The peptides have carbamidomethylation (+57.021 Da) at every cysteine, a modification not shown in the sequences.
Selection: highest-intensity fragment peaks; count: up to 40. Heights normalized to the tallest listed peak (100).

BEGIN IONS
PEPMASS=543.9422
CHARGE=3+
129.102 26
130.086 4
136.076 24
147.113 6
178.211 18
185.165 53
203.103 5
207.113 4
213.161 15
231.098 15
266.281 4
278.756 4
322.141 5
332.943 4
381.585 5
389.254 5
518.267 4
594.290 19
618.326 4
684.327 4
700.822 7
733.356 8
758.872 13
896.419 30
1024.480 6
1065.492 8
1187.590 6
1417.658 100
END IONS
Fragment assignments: 129.102 y1-H2O | 130.086 y1-NH3 | 136.076 Y immonium | 147.113 y1 | 185.165 a2 | 203.103 int TE-CO | 213.161 b2 | 231.098 int TE | 389.254 y3 | 594.290 y9++ | 618.326 y5 | 700.822 y11-NH3++ | 733.356 y6 | 758.872 y12++ | 896.419 y7 | 1187.590 y9 | 1417.658 y11
Rank 1: IVTEYKYDNDNKK (confident)
Mods: none | Formula: C72H112N18O25 | Calculated mass: 1628.8046 Da | Neutral mass: 1628.805 Da | Order taken from the database: T3-E4, Y5-K6, N9-D10, N11-K12

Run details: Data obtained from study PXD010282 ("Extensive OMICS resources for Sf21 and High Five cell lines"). Species in the dataset: Spodoptera frugiperda and Trichoplusia ni. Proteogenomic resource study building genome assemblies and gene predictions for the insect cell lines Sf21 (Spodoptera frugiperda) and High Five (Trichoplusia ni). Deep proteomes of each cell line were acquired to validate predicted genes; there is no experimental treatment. Sample conditions: strain: High Five; material: cells; extract: tryptic peptides, high pH reversed-phase prefractionated; method: MaxQuant Andromeda peak list, HCD FTMS. Protease used: trypsin. Fragment peaks have been charge-reduced to 1+ wherever their charge could be determined.